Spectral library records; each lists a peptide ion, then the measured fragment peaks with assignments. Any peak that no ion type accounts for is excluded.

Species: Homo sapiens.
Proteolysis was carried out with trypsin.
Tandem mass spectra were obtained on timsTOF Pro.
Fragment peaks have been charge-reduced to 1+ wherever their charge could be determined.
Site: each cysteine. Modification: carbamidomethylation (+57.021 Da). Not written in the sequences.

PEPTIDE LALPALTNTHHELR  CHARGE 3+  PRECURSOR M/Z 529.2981
1288.678 : 100 <y11>
1007.504 : 52 <y8>
1191.629 : 32 <y10>
560.795 : 28 <y9^2+>
691.366 : 25 <y5>
554.303 : 16 <y4>
417.250 : 15 <y3>
1270.665 : 14 <y11-H2O>
399.229 : 6 <y3-H2O>
Posterior probability: 0.99

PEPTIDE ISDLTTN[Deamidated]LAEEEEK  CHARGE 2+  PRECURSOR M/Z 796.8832
1164.535 : 100 <y10>
962.433 : 67 <y8>
316.148 : 66 <b3>
1063.481 : 64 <y9>
1592.758 : 54 <parent>
734.320 : 37 <y6>
847.411 : 32 <y7>
429.234 : 30 <b4>
787.875 : 29 <parent-H2O^2+>
530.281 : 29 <b5>
502.285 : 19 <a5>
401.243 : 16 <a4>
417.197 : 15 <int SDLT>
663.281 : 12 <y5>
631.326 : 10 <b6>
1146.531 : 8 <y10-H2O>
1392.649 : 7 <y12>
944.428 : 7 <y8-H2O>
1059.540 : 7 <b10>
Posterior probability: 0.99